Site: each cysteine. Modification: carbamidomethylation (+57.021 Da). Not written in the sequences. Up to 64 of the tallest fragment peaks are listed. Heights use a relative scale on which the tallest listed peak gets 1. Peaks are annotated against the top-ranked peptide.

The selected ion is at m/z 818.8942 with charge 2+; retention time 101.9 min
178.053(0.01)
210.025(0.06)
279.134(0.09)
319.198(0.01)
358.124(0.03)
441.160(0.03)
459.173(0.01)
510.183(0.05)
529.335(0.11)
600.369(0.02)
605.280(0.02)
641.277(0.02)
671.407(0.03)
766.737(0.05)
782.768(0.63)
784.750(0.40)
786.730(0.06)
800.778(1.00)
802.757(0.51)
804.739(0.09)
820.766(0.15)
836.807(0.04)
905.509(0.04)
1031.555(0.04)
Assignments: 319.198 is y(3), 529.335 is y(5), 600.369 is y(6), 671.407 is y(7), 905.509 is y(9), 358.124 is b(3), 459.173 is b(4), 441.160 is b(4)-18
Proposed peptide: (fo)-AEETCLAYAAPLATK (uncertain)
Measured neutral mass: 1635.774 Da

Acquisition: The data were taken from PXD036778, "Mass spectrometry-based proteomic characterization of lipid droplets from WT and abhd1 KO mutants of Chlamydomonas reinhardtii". Taxonomy: Chlamydomonas reinhardtii. Sample conditions: material: isolated lipid droplets; treatment: nitrogen starvation; genotype: wild type. The peptides result from digestion with trypsin. What were the spectra measured on? Q Exactive HF.